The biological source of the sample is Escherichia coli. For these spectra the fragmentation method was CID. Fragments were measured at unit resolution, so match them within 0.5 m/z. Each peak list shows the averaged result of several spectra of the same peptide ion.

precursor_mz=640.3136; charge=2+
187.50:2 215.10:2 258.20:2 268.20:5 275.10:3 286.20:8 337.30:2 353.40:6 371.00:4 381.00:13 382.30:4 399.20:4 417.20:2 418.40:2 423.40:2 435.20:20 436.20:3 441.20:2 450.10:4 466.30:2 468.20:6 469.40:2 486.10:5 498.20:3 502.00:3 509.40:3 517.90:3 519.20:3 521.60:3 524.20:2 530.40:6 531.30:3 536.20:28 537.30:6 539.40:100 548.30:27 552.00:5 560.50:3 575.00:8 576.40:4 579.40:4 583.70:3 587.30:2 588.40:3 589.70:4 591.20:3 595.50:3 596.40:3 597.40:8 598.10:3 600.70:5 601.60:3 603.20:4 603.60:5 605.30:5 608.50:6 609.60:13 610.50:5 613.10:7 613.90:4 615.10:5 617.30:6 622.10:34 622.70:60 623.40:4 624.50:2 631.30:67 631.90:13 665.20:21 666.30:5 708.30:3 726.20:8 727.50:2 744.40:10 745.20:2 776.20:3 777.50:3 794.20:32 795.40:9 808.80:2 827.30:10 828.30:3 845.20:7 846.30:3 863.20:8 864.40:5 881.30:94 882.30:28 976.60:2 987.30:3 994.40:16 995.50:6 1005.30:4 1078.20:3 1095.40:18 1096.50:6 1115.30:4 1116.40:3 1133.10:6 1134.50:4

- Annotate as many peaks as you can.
  268.20: b3-H2O, 275.10: y2, 286.20: b3, 399.20: b4, 435.20: y3, 436.20: y3 13C, 468.20: b5-H2O, 469.40: b5-H2O 13C, 519.20: y4-NH3, 536.20: y4, 537.30: y4 13C, 539.40: y9-H2O^2, 548.30: y9^2, 575.00: y10-H2O^2, 587.30: a6, 597.40: b6-H2O, 631.30: precursor-H2O^2, 665.20: y5, 666.30: y5 13C, 726.20: b7-H2O, 744.40: b7, 794.20: y6, 827.30: b8-H2O, 828.30: b8-H2O 13C, 881.30: y7, 882.30: y7 13C, 987.30: b9-H2O, 994.40: y8, 995.50: y8 13C, 1095.40: y9, 1096.50: y9 13C

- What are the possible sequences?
  LATLSEETC(cam)QK [near certain, 99%]

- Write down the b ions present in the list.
  b3, b4 and b7.

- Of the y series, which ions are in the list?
  y2, y3, y4, y5, y6, y7, y8 and y9.

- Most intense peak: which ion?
  m/z 539.40 is y9-H2O^2: the last 9 residues (TLSEETCQK), charge 2+ after loss of water.

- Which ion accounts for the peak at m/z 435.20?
  The peak at m/z 435.20 comes from y3, that is, the last 3 residues (CQK), charge 1+.